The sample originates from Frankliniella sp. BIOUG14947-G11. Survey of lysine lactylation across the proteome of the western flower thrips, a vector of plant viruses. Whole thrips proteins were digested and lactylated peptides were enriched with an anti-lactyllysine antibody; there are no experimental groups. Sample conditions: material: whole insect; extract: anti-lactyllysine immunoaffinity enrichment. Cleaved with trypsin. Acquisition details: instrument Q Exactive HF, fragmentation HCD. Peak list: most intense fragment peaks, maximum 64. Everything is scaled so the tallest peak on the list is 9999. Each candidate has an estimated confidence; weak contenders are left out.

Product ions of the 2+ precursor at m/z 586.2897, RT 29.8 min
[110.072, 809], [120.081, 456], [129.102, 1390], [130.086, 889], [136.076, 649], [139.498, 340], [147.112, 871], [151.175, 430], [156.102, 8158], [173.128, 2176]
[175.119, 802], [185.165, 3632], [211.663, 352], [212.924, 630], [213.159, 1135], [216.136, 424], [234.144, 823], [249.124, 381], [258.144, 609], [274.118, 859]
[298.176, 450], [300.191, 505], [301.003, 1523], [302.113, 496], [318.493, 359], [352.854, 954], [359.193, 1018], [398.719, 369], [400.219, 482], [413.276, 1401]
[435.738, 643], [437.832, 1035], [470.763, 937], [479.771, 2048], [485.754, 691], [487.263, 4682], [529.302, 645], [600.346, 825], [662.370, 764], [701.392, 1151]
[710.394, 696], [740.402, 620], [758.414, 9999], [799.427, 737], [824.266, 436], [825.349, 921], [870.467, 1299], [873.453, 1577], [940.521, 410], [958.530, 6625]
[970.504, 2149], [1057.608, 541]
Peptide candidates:
1. DWAHK[+72.0211]DISK 0.40
Labelled peaks: 147.112: y1 +K | 234.144: y2 +S | 662.370: y5 +K[+72.0211]DI | 799.427: y6 +H | 400.219: y6(2+) | 870.467: y7 +A | 435.738: y7(2+) | 302.113: b2 +DW | 825.349: b6 | 129.102: y1-H2O | 130.086: y1-NH3 | 216.136: y2-H2O | 274.118: a2 | 110.072: imm. H